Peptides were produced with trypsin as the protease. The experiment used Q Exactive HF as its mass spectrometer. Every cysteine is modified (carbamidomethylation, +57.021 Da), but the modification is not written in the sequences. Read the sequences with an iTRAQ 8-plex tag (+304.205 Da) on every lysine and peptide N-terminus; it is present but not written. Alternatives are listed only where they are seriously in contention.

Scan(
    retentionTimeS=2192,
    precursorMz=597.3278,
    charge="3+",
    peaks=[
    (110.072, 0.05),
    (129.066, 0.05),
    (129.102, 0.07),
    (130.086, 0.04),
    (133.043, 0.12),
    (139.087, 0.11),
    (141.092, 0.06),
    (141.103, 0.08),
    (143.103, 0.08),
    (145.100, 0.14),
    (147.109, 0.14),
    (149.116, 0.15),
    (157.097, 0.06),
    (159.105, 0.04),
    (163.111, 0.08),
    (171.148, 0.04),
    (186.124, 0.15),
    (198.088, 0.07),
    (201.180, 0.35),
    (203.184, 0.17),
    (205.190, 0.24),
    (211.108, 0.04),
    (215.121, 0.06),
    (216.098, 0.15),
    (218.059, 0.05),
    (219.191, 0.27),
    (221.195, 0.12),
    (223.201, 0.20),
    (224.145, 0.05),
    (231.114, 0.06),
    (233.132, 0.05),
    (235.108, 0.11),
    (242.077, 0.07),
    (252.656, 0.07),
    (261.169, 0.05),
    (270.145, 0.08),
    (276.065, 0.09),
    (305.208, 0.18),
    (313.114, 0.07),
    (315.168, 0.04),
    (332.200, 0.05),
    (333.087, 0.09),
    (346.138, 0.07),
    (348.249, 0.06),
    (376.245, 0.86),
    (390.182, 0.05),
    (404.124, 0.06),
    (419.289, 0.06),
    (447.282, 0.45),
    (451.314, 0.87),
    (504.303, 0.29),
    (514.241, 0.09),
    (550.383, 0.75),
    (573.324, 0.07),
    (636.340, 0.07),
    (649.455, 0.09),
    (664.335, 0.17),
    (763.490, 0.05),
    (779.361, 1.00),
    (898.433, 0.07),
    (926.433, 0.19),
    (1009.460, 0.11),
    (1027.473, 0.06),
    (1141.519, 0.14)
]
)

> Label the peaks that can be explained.
* 129.066 = AG internal
* 133.043 = immonium C(cam)
* 198.088 = TN-H2O internal
* 216.098 = TN internal
* 218.059 = GC internal
* 276.065 = CD internal
* 305.208 = whole tag
* 333.087 = GCD internal
* 348.249 = a1
* 376.245 = b1
* 404.124 = AGCD internal
* 419.289 = a2
* 447.282 = b2
* 451.314 = y1
* 504.303 = b3
* 550.383 = y2
* 636.340 = a4
* 649.455 = y3
* 664.335 = b4
* 763.490 = y4
* 779.361 = b5
* 898.433 = a6
* 926.433 = b6
* 1009.460 = b7-H2O
* 1027.473 = b7
* 1141.519 = b8

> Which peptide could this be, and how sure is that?
AAGCDFTNVVK (99%)

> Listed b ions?
b1, b2, b3, b4, b5, b6, b7 and b8.

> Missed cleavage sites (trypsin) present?
No, none.

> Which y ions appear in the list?
y1, y2, y3 and y4.

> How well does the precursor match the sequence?
Using the theoretical m/z of 597.3291, one obtains an error of -2.1 ppm.